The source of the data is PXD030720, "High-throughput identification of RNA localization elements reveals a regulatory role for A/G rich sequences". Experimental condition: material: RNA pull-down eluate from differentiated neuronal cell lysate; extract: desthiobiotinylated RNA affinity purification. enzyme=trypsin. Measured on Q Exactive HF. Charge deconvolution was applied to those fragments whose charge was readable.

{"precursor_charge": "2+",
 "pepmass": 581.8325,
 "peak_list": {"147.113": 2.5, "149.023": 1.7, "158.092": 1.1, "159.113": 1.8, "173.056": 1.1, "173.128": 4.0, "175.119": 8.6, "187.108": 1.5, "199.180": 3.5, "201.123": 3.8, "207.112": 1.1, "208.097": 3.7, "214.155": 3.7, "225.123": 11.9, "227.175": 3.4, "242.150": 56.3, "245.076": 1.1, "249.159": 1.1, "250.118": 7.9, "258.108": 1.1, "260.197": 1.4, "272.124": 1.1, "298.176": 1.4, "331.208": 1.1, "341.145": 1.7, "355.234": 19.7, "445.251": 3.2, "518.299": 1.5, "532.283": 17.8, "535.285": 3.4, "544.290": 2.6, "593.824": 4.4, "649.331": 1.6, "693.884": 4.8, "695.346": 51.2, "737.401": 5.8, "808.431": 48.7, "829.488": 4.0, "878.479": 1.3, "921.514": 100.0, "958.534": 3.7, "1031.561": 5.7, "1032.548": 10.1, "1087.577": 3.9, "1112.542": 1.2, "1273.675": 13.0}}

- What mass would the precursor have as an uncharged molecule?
  M = (m/z − 1.00728) × 2 = 1161.650 Da.

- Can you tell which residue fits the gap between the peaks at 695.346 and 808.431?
  The residue mass of leucine or isoleucine (L/I) is 113.084, which matches the gap of 113.085.

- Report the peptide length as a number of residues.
  A total of 10 residues.

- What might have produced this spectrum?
  LQLLYSNGVR, 0.99

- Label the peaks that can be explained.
  m/z 158.092: y1-NH3
m/z 175.119: y1
m/z 199.180: internal-LL-CO
m/z 214.155: a2
m/z 225.123: b2-NH3
m/z 227.175: internal-LL
m/z 242.150: b2
m/z 331.208: y3
m/z 355.234: b3
m/z 445.251: y4
m/z 518.299: internal-QLLY
m/z 532.283: y5
m/z 695.346: y6
m/z 808.431: y7
m/z 921.514: y8
m/z 1031.561: y9-H2O
m/z 1032.548: y9-NH3

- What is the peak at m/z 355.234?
  At m/z 355.234: b3, corresponding to the first 3 residues (LQL), charge 1+.